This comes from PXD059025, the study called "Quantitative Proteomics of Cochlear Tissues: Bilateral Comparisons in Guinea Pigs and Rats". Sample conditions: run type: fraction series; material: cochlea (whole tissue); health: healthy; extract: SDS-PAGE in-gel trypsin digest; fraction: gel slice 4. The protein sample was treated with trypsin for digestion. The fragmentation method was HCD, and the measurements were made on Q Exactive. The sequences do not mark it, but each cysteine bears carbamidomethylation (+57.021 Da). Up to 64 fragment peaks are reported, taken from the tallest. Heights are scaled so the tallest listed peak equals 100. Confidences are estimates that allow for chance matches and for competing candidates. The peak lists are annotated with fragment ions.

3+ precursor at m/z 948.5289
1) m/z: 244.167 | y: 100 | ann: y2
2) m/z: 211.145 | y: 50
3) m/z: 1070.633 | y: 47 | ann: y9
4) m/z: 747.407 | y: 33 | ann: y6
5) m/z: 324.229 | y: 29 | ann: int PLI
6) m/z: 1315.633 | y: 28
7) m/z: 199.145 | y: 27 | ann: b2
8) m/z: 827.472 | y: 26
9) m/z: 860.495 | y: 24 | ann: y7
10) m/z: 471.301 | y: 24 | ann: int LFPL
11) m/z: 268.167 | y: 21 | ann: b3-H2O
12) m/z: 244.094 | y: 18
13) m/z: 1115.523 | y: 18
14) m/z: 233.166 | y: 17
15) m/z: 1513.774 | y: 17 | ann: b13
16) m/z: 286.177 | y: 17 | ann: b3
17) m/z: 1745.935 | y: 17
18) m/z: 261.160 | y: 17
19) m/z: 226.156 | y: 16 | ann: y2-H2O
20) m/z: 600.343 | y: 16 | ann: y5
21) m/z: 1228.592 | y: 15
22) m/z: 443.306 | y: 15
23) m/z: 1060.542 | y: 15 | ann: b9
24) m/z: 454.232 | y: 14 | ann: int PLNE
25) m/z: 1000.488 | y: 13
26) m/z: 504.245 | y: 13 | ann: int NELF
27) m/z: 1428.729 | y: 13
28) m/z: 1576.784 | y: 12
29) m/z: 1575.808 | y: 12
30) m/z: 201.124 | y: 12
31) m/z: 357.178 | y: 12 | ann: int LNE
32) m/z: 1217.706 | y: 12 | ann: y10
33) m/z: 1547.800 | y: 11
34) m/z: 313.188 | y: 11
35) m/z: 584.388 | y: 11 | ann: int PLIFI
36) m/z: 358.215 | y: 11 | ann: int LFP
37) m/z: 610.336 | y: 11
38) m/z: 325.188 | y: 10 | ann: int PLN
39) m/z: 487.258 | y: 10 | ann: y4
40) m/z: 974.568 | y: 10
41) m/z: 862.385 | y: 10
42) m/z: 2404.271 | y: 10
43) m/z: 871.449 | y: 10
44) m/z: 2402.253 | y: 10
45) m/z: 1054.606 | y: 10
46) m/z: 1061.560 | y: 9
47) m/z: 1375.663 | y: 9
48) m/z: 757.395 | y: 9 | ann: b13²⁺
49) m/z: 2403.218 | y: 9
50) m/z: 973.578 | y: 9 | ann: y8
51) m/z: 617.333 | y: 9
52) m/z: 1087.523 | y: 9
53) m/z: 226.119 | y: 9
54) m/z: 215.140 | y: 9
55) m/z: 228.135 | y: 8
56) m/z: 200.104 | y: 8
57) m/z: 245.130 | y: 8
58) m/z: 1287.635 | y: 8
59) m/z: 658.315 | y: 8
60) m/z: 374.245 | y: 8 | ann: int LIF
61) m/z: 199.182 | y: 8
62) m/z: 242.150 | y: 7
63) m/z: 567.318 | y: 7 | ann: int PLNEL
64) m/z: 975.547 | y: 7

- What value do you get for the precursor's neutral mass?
  First m/z − 1.00728, then × 3: 2842.565 Da.

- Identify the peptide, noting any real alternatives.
  1. VVSLDENFRPLNELFPLIFIQDPK (very strong)

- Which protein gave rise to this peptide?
  Alpha-macroglobulin (Q60486, Cavia porcellus), residues 148 to 171 (not unique: other genes encoding it, 1).